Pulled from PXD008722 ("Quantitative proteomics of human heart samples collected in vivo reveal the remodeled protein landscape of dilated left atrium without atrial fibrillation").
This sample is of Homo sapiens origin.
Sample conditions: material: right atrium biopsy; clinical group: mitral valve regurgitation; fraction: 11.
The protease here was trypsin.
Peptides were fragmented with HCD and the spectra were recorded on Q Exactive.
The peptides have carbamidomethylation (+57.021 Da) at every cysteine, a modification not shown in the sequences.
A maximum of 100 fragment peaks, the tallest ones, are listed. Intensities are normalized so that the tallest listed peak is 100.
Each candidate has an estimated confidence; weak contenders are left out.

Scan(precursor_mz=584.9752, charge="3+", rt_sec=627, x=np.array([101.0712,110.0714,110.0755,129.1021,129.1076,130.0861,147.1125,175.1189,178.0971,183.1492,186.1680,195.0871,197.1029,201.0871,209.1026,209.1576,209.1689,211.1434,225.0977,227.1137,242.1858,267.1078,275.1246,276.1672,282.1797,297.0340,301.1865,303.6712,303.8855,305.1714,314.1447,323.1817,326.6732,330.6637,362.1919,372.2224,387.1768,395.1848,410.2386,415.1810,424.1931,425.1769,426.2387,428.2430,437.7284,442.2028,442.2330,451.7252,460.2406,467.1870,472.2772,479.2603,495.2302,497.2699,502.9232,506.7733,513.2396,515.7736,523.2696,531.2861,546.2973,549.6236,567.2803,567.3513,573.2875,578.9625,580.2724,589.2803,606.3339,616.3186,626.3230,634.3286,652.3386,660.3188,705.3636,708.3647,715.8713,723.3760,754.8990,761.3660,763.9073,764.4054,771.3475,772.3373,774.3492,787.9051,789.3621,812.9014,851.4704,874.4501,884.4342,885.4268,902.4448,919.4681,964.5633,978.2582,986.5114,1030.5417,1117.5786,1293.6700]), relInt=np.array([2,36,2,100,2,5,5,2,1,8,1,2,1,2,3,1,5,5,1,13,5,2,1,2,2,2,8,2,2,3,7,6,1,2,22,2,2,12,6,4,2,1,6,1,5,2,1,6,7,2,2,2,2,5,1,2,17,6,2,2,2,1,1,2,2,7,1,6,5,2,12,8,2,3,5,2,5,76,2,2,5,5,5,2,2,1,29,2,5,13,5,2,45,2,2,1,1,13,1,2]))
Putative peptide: KGHHEAEIKPLAQSHA
How sure: 50%
Alternative assignments: KGHHEAELKPLAQSHA (50%)
I/L variants: identical fragment masses.
Neutral mass: 1751.904 Da
Annotated peaks for the first candidate: 723.3760: y7; 902.4448: b8; 110.0714: immonium H; 789.3621: b7; 362.1919: y7^2+; 513.2396: y5; 227.1137: y2; 874.4501: a8; 1030.5417: b9; 395.1848: b7^2+; 626.3230: y6; 183.1492: internal PL-CO; 634.3286: internal PLAQSH; 314.1447: y3; 460.2406: b4; 515.7736: b9^2+; 410.2386: internal PLAQ; 589.2803: b5; 451.7252: b8^2+; 426.2387: y8^2+; 323.1817: b3; 497.2699: internal PLAQS; 884.4342: b8-H2O; 705.3636: y7-H2O; 211.1434: internal PL; 771.3475: b7-H2O; 851.4704: y8; 715.8713: y13^2+; 764.4054: b14^2+ isotope; 763.9073: b14^2+; 242.1858: internal IK; 660.3188: b6; 305.1714: b3-H2O; 209.1026: y2-H2O; 467.1870: internal HEAE; 195.0871: internal GH; 442.2028: y4; 330.6637: b6^2+; 267.1078: internal HE; 761.3660: a7; 885.4268: b8-NH3; 424.1931: y4-H2O; 101.0712: immonium Q; 754.8990: b14-H2O^2+; 1293.6700: y12; 282.1797: internal PLA; 495.2302: y5-H2O; 201.0871: internal EA; 506.7733: b9-H2O^2+; 964.5633: y9; 523.2696: y14^3+; 772.3373: b7-NH3; 197.1029: internal SH-CO; 275.1246: internal HH; 442.2330: b4-H2O; 425.1769: y4-NH3; 225.0977: internal SH